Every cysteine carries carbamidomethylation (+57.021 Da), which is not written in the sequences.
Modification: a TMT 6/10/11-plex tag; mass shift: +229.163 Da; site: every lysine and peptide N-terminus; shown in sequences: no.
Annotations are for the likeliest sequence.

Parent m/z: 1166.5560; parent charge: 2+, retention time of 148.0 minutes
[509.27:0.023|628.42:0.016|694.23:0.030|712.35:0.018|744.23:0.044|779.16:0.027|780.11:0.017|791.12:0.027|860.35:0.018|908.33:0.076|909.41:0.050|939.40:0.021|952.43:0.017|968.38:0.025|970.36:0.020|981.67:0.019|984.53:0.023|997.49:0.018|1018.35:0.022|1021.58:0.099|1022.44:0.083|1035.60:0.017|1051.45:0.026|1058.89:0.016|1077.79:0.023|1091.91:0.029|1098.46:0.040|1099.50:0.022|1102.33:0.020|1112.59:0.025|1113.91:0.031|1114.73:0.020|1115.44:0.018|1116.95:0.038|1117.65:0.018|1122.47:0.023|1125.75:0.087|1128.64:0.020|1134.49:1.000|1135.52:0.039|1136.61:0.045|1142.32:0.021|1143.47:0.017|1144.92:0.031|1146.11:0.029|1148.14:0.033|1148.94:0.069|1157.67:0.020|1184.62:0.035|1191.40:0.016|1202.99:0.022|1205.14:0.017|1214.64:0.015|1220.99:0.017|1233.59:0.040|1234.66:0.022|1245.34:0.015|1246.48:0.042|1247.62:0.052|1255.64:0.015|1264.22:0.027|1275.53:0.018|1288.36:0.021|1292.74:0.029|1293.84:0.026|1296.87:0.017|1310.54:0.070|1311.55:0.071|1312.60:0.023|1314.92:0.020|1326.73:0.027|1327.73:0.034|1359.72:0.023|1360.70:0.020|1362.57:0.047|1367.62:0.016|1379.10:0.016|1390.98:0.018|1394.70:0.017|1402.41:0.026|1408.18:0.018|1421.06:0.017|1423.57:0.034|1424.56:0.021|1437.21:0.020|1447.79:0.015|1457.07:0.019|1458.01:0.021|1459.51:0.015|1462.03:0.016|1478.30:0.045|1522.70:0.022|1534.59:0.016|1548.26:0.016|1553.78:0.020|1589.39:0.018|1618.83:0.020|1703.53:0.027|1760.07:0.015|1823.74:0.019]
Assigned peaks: -
Potential peptides: unidentified
Precursor neutral mass: 2331.097 Da

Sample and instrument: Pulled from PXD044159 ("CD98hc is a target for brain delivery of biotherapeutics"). The sample was taken from Homo sapiens. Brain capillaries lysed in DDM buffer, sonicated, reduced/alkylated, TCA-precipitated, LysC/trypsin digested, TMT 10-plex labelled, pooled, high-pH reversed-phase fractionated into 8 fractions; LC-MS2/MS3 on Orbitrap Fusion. Peptides were produced with trypsin as the protease. Precursors were fragmented using CID; instrument: Orbitrap Fusion. MS2 resolution: low (0.5 m/z tolerance).